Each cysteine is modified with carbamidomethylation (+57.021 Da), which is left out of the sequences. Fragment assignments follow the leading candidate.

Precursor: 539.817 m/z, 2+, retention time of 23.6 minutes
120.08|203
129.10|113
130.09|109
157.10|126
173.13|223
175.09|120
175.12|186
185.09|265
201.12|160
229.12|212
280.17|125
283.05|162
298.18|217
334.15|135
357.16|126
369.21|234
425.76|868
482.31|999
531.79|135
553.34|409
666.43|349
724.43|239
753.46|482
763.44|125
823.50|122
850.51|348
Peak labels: 175.12 is y(1), 482.31 is y(4), 553.34 is y(5), 666.43 is y(6), 753.46 is y(7), 850.51 is y(8), 425.76 is y(8)²⁺, 229.12 is b(2), 201.12 is a(2), 298.18 is a(3), 157.10 is internal PS-CO, 185.09 is internal PS, 369.21 is internal PSLA
Peptide call: IDPSLAPLPR (almost certain)
Neutral mass: 1077.619 Da

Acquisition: Recorded for this sample: material: biological traces on historical clothing; extract: SDS-PAGE single band, trypsin digest. Proteolytic enzyme: trypsin. MS used: Orbitrap Astral.